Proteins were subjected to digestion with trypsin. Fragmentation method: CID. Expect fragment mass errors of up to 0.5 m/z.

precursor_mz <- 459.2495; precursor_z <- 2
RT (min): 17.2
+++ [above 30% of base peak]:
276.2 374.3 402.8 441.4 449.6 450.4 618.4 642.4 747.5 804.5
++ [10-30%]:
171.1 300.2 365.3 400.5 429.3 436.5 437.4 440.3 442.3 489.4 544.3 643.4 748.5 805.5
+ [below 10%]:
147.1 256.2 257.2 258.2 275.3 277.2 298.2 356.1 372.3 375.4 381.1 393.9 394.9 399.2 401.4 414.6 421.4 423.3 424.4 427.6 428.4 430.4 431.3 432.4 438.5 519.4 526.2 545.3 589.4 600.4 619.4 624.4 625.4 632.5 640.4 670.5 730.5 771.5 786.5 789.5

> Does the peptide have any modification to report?
No modification to report.

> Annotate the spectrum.
147.1  y1
171.1  b2
275.3  y2
300.2  b3
365.3  y6-H2O++
374.3  y3 or y6++
402.8  y7++
429.3  b4
430.4  b4 isotope
450.4  precursor-H2O++
489.4  y4
526.2  b5-H2O
544.3  b5
545.3  b5 isotope
600.4  y5-H2O
618.4  y5
619.4  y5 isotope
625.4  b6-H2O
643.4  b6
747.5  y6
748.5  y6 isotope
771.5  b7
786.5  y7-H2O
804.5  y7
805.5  y7 isotope

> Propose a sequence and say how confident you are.
LGEEDVKK
Certainty: very high

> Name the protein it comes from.
Aspartate--tRNA ligase (aspS, A0A1M6BWM7, Butyrivibrio fibrisolvens), residues 507 to 514.

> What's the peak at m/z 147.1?
m/z 147.1: y1, the last residue (K), charge 1+.

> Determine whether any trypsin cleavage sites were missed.
Yes, 1: after K7.